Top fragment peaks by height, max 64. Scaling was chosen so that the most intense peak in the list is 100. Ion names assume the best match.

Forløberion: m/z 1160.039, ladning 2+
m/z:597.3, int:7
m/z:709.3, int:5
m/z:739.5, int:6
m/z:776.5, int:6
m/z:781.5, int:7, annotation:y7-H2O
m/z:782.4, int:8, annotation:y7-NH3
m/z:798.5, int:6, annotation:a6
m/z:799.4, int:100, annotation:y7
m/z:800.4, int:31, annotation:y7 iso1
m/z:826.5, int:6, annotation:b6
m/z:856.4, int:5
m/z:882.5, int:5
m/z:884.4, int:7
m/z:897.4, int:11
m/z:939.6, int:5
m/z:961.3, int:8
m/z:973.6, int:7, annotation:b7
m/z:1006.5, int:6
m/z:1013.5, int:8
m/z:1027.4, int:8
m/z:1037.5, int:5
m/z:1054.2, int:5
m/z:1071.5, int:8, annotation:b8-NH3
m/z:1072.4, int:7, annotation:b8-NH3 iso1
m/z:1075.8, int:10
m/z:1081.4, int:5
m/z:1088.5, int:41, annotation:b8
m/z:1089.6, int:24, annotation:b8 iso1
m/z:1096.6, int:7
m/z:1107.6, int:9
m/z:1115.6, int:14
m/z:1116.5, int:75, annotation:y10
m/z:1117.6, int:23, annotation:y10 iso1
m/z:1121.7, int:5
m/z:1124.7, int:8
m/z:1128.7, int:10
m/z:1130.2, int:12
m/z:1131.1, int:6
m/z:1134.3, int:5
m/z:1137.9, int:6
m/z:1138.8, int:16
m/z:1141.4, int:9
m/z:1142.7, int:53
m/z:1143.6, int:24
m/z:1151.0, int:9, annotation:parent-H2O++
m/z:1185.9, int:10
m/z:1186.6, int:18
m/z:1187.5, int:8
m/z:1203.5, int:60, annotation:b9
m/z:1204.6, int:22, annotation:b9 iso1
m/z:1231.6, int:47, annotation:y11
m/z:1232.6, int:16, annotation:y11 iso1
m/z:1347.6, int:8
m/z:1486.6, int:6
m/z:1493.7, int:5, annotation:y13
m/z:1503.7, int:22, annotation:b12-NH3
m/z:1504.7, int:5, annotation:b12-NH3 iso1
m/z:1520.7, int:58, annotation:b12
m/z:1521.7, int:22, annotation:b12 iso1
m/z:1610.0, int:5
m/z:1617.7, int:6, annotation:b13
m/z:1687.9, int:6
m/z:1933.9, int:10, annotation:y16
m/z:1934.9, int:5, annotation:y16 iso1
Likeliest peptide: NRDFVH[Carbamidomethyl]FDDTSEPPTETVR
Confidence: 35%
Alternatives: n/a
Neutral mass: 2318.063 Da

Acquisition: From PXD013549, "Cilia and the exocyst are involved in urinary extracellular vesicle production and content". Taxonomy: Canis lupus familiaris. The sample: strain: MDCK; material: extracellular vesicles from conditioned medium; medium: MEM with 5% exosome-depleted FBS; extract: ultracentrifugation pellet, tryptic digest. The enzyme used for digestion was trypsin. Instrument | LTQ Orbitrap Elite. MS2 resolution: low (0.5 m/z tolerance).